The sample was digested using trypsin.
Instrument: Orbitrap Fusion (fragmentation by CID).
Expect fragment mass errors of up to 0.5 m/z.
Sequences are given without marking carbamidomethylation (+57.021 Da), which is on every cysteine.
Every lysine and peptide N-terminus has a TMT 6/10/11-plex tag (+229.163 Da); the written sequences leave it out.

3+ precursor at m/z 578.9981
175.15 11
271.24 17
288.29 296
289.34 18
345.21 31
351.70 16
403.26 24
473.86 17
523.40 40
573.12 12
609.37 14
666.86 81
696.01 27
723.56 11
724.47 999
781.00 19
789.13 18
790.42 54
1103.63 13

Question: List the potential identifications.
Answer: DKPFVTADDLR
Certainty: 99%
Close rivals: nothing close

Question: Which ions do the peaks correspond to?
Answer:
- y1, 175.15
- y2, 288.29
- y3, 403.26
- y10++, 696.01
- b1, 345.21
- b5++, 523.40
- b8++, 666.86
- b9++, 724.47

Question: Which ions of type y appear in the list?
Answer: y1, y2, y3 and y10.